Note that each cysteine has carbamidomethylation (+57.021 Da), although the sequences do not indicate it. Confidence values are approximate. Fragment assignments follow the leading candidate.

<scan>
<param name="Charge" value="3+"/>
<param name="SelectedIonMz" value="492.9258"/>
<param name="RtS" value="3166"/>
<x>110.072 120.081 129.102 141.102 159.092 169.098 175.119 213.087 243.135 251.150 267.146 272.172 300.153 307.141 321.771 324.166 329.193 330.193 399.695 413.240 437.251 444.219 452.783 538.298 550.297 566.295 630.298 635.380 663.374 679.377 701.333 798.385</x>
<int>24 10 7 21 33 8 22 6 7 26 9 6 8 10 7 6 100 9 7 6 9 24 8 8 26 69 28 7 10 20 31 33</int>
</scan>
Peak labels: 110.072 immonium H, 141.102 int(PA-CO), 159.092 immonium W, 169.098 int(PA), 175.119 y1, 243.135 int(LE), 267.146 b2, 272.172 y2, 300.153 int(GLE), 307.141 y5-NH3++, 324.166 b3, 329.193 y3, 399.695 y7++, 413.240 int(LGLE), 437.251 b4, 444.219 y4, 538.298 a5, 566.295 b5, 630.298 y5, 679.377 b6, 701.333 y6, 798.385 y7
Candidate peptides:
- H[Oxidation]LGLEIPAWDGPR, probability 0.70

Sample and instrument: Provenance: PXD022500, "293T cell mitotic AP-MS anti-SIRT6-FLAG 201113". Sample source (organism): Homo sapiens. The digesting enzyme was trypsin. Note that the data were acquired on Q Exactive HF with HCD fragmentation.